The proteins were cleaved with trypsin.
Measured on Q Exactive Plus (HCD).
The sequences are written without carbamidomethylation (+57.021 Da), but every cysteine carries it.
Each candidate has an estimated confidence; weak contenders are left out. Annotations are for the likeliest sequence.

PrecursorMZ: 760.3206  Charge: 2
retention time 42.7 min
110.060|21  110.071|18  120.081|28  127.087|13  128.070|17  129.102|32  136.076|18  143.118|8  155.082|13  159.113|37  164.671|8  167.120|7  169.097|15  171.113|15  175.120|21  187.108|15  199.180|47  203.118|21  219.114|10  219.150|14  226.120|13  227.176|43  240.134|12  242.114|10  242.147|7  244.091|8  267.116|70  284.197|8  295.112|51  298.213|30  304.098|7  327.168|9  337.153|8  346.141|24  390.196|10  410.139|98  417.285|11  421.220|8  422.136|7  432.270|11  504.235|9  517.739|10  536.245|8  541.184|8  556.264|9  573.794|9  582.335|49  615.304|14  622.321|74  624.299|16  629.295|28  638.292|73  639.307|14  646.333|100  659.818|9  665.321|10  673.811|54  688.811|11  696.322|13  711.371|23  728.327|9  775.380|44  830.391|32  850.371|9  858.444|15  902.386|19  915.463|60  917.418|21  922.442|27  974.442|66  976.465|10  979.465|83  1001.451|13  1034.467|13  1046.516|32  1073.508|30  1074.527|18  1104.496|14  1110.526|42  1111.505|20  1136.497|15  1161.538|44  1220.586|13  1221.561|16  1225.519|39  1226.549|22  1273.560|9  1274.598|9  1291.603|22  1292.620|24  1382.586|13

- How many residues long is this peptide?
  It contains 12 residues.

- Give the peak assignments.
  175.120 y1, 421.220 y3, 646.333 y5, 775.380 y6, 922.442 y7, 979.465 y8, 1110.526 y9, 1225.519 y10, 295.112 b2, 410.139 b3, 541.184 b4, 582.335 y5-CH4SO, 858.444 y7-CH4SO, 915.463 y8-CH4SO, 1046.516 y9-CH4SO, 1161.538 y10-CH4SO, 346.141 b3-CH4SO, 267.116 a2, 728.327 precursor-CH4SO^2, 304.098 int(DMG), 120.081 immonium F

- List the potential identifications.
  M[Oxidation]FDMGFEPQVM[Oxidation]R [0.99]